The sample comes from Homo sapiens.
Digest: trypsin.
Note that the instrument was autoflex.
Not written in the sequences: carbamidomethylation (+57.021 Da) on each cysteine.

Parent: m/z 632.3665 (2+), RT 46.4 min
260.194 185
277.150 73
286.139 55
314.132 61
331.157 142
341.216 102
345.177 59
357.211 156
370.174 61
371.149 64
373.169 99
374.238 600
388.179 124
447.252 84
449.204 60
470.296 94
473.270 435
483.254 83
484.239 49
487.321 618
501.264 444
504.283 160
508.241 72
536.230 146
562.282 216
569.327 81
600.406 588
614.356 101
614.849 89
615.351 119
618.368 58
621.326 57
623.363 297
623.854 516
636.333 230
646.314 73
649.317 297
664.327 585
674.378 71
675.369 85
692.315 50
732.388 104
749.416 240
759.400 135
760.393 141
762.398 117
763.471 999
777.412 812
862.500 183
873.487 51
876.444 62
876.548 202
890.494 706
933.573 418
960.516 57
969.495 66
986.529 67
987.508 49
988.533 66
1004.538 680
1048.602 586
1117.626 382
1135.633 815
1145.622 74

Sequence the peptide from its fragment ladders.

Neutral mass 1262.718 Da (precursor m/z 632.3665, 2+).

From a start of water plus a proton (19.018), the y ions read from the C-terminal end:
y2 260.194: +241.176 = perhaps K + L/I (order unknown)
y3 374.238: +114.044 = N
y4 487.321: +113.083 = L/I
y5 600.406: +113.085 = L/I
y6 763.471: +163.065 = Y
y7 876.548: +113.077 = L/I
y8 933.573: +57.025 = G
y9 1048.602: +115.029 = D
y10 1135.633: +87.031 = S
Final y -> MH+: 128.09 = K

b ladder, starting at 1.007 for a proton, read from the N-terminus:
b(n) 331.157: +330.150 = a gap, left open
b(n) 388.179: +57.022 = G
b(n) 501.264: +113.085 = L/I
b(n) 664.327: +163.063 = Y
b(n) 777.412: +113.085 = L/I
b(n) 890.494: +113.082 = L/I
b(n) 1004.538: +114.044 = N
b(n) 1117.626: +113.088 = L/I
Mass difference, last b ion to MH+ minus H2O: 128.09 = K

Answer: the peptide is KSDGIYIINLK, with calculated mass 1262.723 Da. The masses do not tell L from I, so that choice is not read from the ladders.

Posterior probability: 0.99
Ion assignments:
260.194,y2
286.139,int(DGI)
314.132,b3-NH3
331.157,b3
341.216,int(IIN)
357.211,y3-NH3
370.174,b4-H2O
371.149,b4-NH3
373.169,int(SDGI)
374.238,y3
388.179,b4
449.204,int(DGIY)
470.296,y4-NH3
473.270,a5
483.254,b5-H2O
484.239,b5-NH3
487.321,y4
501.264,b5
504.283,int(YIIN)
600.406,y5
623.363,parent-H2O^2
623.854,parent-NH3^2
636.333,a6
646.314,b6-H2O
664.327,b6
749.416,a7
759.400,b7-H2O
760.393,b7-NH3
763.471,y6
777.412,b7
862.500,a8
876.548,y7
890.494,b8
933.573,y8
986.529,b9-H2O
987.508,b9-NH3
1004.538,b9
1048.602,y9
1117.626,b10
1135.633,y10